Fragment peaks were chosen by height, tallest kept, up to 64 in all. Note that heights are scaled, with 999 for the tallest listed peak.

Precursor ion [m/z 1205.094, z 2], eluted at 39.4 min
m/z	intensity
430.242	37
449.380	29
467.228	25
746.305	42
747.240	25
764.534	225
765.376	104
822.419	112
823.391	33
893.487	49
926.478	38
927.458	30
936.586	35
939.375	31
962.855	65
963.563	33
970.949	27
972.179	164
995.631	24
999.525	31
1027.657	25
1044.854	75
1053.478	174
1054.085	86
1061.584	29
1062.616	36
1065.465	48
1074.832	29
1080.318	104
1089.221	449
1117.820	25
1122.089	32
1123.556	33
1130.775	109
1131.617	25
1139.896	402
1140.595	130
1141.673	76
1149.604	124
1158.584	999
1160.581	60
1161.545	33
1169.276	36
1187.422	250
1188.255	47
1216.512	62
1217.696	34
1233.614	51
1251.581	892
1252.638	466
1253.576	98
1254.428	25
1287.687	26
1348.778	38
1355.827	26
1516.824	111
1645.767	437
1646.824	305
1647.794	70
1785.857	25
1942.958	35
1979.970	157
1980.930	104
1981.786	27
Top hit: KATEPPPSQEGEPPAEPSIYATL, 0.30
Observed mass: 2408.173 Da
Assigned peaks: y11 (1158.584), y17 (1785.857), y19 (1979.970), b12 (1251.581), b16 (1645.767), b16++ (823.391), b19 (1942.958), y11-H2O (1140.595)

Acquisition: Conditions of this sample: run type: standard; material: synthetic tryptic peptide pool. The mass spectrometer used was Orbitrap Fusion ETD, with CID as the fragmentation method. These are synthetic peptides, not a digest.